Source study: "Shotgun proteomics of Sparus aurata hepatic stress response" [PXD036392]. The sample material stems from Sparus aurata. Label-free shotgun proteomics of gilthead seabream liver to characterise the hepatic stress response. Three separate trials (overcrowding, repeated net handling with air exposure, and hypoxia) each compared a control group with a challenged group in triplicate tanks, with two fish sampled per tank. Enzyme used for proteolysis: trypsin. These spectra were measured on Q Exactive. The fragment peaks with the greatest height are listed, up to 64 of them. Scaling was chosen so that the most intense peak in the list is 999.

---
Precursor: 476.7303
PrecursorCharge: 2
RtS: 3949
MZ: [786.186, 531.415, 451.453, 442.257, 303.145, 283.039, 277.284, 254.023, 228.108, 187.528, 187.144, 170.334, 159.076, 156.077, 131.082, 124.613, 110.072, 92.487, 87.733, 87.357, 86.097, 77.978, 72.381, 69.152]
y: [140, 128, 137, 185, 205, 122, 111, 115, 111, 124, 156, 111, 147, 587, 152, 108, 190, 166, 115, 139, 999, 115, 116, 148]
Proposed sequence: GTLQSYFH
Reliability: high
Calculated monoisotopic mass: 951.4450 Da
Explained intensity: 49%
Bonds covered: 3 of 7
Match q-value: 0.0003
Protein match: Glycine amidinotransferase (GATM, A0A671XX23)
Residues: 416-423
Protein's organism: Sparus aurata
Measured neutral mass: 951.446 Da
Order not shown by the fragments: G1-T2, L3-Y6
Peaks accounted for:
ion	m/z
immonium L/I	86.097
immonium H	110.072
a2	131.082
y1	156.077
b2	159.076
y2	303.145